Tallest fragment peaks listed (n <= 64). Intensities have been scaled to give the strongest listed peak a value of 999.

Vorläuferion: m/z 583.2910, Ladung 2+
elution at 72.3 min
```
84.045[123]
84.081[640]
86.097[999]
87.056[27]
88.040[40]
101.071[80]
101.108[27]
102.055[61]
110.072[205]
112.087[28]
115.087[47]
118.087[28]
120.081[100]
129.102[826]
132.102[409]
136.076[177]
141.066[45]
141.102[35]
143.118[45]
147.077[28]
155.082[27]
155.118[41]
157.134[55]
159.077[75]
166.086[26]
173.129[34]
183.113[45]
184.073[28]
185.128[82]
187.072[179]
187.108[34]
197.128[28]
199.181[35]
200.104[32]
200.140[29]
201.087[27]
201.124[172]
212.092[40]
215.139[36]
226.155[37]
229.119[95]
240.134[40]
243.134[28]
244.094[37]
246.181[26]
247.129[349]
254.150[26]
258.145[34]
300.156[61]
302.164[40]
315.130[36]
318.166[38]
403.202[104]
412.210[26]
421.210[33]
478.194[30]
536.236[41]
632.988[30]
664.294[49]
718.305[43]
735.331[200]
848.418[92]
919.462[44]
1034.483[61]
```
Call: KEYDQALADL
Assignment confidence: 0.99
Also possible: none
Elemental formula: C51H80N12O19 | Theoretical neutral mass: 1164.5663 Da | Mass error: +1.0 ppm | Matched intensity: 66% | Bond coverage: 8 of 9 | Order not fixed by the main ion series: K1-E2
Peak annotations:
y1	132.102
y2	247.129
y3	318.166
b2	258.145
b3	421.210
b4	536.236
b5	664.294
b6	735.331
b7	848.418
b8	919.462
b9	1034.483
y2-H2O	229.119
y3-H2O	300.156
b2-H2O	240.134
b3-H2O	403.202
b6-NH3	718.305
a1	101.108
internal AL-CO	157.134
internal AD-CO	159.077
internal AL	185.128
internal AD	187.072
internal QA	200.104
internal DQ	244.094
internal DQA	315.130
internal YDQA	478.194
immonium E-H2O	84.045
immonium K-NH3	84.081
immonium L/I	86.097
immonium D	88.040
immonium Q	101.071
immonium E	102.055
immonium Y	136.076

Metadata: The sample material stems from Homo sapiens. Sample preparation did not include digestion with a protease. Fragmentation was carried out by HCD, with Q Exactive HF as the instrument.